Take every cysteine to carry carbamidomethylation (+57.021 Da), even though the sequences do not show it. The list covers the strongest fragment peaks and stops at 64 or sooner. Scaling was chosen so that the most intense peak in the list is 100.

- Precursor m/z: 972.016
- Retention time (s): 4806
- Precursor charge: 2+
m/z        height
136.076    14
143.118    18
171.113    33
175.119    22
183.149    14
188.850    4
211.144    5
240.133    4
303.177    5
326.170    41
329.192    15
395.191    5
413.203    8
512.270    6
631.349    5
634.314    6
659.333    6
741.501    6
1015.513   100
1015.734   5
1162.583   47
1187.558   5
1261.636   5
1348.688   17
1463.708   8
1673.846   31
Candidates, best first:
* AVVPLDSVFPQGVTTEQR | 99%
Elemental formula: C86H139N23O28 | Bonds covered: 9 of 17 | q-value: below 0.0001 | Neutral mass: 1942.017 Da
Assigned peaks: 143.118 (a2) | 171.113 (b2) | 175.119 (y1) | 183.149 (int. PL-CO) | 211.144 (int. PL) | 303.177 (y2) | 326.170 (int. PLD) | 413.203 (int. PLDS) | 512.270 (int. PLDSV) | 634.314 (y5) | 1015.513 (y9) | 1162.583 (y10) | 1348.688 (y12) | 1463.708 (y13) | 1673.846 (y15)

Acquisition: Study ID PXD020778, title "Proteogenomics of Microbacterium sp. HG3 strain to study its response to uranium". The origin of the sample is Microbacterium sp. Proteins were separated by SDS-PAGE, gel bands were excised and digested with trypsin, and peptides were analysed by nanoLC-MS/MS with a 180-min gradient on a Q Exactive HF. Sample details: strain: HG3. Enzyme used for proteolysis: trypsin. Measurements were performed with Q Exactive HF as the instrument.